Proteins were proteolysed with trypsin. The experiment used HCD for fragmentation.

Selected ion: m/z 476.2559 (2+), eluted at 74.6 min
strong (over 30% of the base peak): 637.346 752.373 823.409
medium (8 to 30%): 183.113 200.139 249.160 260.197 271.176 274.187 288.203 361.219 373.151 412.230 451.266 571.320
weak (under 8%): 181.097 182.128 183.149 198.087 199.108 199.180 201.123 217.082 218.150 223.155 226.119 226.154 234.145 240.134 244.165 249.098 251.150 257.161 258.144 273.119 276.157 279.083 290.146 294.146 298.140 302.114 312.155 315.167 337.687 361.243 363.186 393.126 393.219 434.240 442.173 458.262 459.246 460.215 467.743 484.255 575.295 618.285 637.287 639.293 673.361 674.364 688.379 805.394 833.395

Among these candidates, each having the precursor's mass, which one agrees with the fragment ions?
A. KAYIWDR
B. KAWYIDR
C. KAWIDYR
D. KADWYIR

Best fit: D
Looking at matched b and y ions, we get 4 for A, 4 for B, 3 for C and 7 for D.

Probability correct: 0.99
Fragment matches: 288.203 y2 | 451.266 y3 | 637.346 y4 | 752.373 y5 | 823.409 y6 | 200.139 b2 | 315.167 b3 | 271.176 y2-NH3 | 434.240 y3-NH3 | 805.394 y6-H2O | 182.128 b2-H2O | 183.113 b2-NH3 | 298.140 b3-NH3 | 467.743 precursor-NH3^2 | 302.114 int. DW | 373.151 int. ADW